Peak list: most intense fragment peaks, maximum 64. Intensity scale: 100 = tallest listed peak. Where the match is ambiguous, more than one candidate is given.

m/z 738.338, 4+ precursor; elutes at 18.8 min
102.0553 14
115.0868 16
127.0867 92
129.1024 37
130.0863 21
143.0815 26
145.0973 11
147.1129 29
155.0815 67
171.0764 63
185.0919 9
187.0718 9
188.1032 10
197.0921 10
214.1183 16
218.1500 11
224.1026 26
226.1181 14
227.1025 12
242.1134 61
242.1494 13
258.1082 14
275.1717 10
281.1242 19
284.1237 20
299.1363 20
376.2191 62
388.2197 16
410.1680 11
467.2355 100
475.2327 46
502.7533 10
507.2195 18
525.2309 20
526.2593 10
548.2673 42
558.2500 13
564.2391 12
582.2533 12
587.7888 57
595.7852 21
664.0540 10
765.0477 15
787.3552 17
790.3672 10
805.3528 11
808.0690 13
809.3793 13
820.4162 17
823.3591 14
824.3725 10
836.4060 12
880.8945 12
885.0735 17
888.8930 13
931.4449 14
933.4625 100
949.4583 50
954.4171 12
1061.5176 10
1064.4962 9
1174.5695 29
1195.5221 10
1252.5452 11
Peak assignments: 147.1129: y1+, 218.1500: y2+, 275.1717: y3+, 376.2191: y4+, 548.2673: y6+, 820.4162: y9+, 933.4625: y10+, 467.2355: y10++, 502.7533: y11++, 1061.5176: y12+, 1174.5695: y13+, 587.7888: y13++, 155.0815: b2+, 242.1134: b3+, 299.1363: b4+, 824.3725: b19++, 888.8930: b20++, 129.1024: y1-H2O+, 130.0863: y1-NH3+, 224.1026: b3-H2O+, 281.1242: b4-H2O+, 507.2195: b6-NH3+, 564.2391: b7-NH3+, 787.3552: b18-NH3++, 127.0867: a2+, 214.1183: a3+, 143.0815: int. GP[Oxidation]-CO, 171.0764: int. GP[Oxidation], 185.0919: int. PS, 187.0718: int. GE, 226.1181: int. PQ, 227.1025: int. P[Oxidation]P[Oxidation], 242.1494: int. P[Oxidation]K, 258.1082: int. P[Oxidation]GS, 284.1237: int. GP[Oxidation]P[Oxidation], 558.2500: int. P[Oxidation]GSKGD, 102.0553: E immonium
Proposed peptide: GPSGPQGP[Oxidation]GGP[Oxidation]P[Oxidation]GP[Oxidation]KGNSGEP[Oxidation]GAP[Oxidation]GSKGDTGAK
Probability correct: 30%
Other possibilities: something else (confidence 70%)

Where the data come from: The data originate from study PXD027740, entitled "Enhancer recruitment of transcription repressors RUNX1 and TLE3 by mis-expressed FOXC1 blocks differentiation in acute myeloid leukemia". Organism of origin: Homo sapiens. The study asks how mis-expressed FOXC1 blocks monocyte/macrophage differentiation in acute myeloid leukemia. RIME (rapid immunoprecipitation mass spectrometry of endogenous protein) with a FOXC1 antibody versus an IgG isotype control was used to identify FOXC1 chromatin-associated interaction partners in the Fujioka AML cell line and in primary AML cells. The sample: strain: Fujioka; material: cultured cells, crosslinked nuclear lysate; clinical group: acute myeloid leukemia; treatment: IgG isotype control pull-down; extract: RIME immunoprecipitate. Proteins were proteolysed with trypsin. The measurements used Q Exactive as the mass spectrometer and HCD for fragmentation.